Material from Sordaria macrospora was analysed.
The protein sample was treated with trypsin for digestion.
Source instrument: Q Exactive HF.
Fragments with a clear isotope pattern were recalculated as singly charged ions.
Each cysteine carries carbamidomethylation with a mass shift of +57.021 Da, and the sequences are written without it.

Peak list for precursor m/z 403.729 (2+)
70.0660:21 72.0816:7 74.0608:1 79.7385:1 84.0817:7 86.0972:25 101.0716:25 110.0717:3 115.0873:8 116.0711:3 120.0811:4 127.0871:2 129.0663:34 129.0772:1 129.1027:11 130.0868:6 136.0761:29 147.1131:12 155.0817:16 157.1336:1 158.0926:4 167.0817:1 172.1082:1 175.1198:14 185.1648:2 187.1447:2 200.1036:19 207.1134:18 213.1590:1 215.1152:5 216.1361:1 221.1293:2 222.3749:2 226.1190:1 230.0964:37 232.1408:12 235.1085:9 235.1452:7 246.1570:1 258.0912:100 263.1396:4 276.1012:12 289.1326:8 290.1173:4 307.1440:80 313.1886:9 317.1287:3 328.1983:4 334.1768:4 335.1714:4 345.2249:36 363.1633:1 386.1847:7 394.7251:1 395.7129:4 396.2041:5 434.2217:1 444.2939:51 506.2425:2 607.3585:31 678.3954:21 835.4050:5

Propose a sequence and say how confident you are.
#1 GAAYVLGR (99%)

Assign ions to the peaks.
175.1198 y1
232.1408 y2
345.2249 y3
444.2939 y4
607.3585 y5
678.3954 y6
129.0663 b2
200.1036 b3
363.1633 b4
158.0926 y1-NH3
215.1152 y2-NH3
328.1983 y3-NH3
101.0716 a2
172.1082 a3
335.1714 a4
394.7251 parent-H2O(2+)
185.1648 internal VL-CO
207.1134 internal AY-CO
213.1590 internal VL
235.1085 internal AY
235.1452 internal YV-CO
263.1396 internal YV
334.1768 internal AYV
72.0816 imm(V)
86.0972 imm(L/I)
136.0761 imm(Y)

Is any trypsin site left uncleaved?
None were missed.